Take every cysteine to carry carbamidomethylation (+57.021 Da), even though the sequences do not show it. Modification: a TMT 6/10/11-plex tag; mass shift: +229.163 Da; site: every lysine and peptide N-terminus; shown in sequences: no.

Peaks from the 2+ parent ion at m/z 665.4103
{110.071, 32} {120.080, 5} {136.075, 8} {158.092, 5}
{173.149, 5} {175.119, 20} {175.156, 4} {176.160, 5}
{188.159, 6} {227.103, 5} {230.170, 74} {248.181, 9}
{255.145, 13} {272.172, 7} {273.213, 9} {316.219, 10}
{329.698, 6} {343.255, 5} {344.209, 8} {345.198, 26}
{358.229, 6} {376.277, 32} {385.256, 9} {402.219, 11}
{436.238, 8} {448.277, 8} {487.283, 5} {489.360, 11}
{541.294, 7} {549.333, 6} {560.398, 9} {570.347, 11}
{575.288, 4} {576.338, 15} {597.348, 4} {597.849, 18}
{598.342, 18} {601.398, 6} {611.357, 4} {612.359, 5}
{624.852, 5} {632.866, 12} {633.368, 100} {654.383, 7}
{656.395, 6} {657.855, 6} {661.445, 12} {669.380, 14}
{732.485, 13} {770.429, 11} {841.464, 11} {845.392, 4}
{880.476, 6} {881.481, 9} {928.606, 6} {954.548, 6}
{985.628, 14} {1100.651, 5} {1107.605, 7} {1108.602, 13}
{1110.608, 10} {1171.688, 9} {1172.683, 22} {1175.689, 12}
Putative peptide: DGPVATALK
Probability correct: 99%
Molecular formula: C54[13C]8H106N12[15N]2O17
Monoisotopic mass: 1328.8069 Da
Precursor mass error: -0.7 ppm
Matched intensity: 37%
Bond coverage: 7 of 8
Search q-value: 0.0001
From protein: Histone deacetylase 4 (Hdac4, Q6NZM9)
Residues: 272-280
Protein's organism: Mus musculus
Order not shown by the fragments: P3-V4
Peak annotations: 376.277 -> y1; 489.360 -> y2; 560.398 -> y3; 661.445 -> y4; 732.485 -> y5; 928.606 -> y7; 985.628 -> y8; 345.198 -> b1; 402.219 -> b2; 598.342 -> b4; 669.380 -> b5; 770.429 -> b6; 841.464 -> b7; 954.548 -> b8; 358.229 -> y5-NH3++; 570.347 -> a4; 230.170 -> cleaved tag

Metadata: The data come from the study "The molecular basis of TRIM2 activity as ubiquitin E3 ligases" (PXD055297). Organisms in this study: Homo sapiens and Mus musculus. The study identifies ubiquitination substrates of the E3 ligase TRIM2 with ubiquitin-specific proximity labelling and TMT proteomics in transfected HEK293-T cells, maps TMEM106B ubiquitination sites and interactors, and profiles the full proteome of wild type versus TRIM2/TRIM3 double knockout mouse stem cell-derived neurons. Recorded for this sample: method: TMT isobaric labelling, high pH reversed-phase fractionation, nanoLC-MS/MS DDA; fraction: fraction 11. The enzyme used for digestion was trypsin. Fragmentation method: HCD.